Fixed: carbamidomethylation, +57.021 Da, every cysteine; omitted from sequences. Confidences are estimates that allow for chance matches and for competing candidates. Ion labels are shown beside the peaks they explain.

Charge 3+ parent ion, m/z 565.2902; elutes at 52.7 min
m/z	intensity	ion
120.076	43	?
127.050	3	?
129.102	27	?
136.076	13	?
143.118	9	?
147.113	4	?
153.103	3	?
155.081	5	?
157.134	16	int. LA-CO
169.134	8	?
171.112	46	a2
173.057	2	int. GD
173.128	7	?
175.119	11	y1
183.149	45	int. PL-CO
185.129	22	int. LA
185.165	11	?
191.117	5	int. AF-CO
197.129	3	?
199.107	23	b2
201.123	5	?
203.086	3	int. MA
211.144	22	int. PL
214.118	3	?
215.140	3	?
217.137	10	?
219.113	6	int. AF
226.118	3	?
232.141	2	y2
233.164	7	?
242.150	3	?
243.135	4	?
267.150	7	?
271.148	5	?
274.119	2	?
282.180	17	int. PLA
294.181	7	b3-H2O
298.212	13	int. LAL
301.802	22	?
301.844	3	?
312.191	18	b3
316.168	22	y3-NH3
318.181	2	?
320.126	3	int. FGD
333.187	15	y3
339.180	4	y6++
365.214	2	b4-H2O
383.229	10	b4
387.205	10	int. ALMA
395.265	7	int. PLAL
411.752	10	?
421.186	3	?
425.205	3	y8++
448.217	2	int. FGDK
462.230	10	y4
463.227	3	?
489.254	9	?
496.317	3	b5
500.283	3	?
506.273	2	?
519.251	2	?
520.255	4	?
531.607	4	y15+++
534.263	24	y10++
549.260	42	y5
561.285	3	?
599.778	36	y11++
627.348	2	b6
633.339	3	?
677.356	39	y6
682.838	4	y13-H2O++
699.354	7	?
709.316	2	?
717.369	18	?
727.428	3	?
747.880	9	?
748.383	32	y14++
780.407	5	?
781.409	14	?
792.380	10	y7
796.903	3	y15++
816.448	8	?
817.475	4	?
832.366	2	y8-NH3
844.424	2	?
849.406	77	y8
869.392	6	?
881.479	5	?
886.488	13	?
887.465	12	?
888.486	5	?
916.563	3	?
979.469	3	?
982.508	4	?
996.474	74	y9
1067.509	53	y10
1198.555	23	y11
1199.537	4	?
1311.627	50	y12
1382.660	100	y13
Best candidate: TPLALMAFGDKSETGR
Match confidence: 0.99
Elemental formula: C73H120N20O24S; Error: -1.0 ppm; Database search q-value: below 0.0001; Protein: Aldehyde dehydrogenase (SMACR_06187, A0A8S8ZXX4); Protein's organism: Sordaria macrospora; Measured neutral mass: 1692.849 Da; Stretches of unproven order: none

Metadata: Sampled organism(s): Sordaria macrospora. Experimental condition: strain: R19027 (wild type); genotype: wild type; genome: PRJNA391581; material: mycelium; time: 7 days; medium: BMM liquid medium; method: trypsin digestion, pH 8. Digestion was done with trypsin.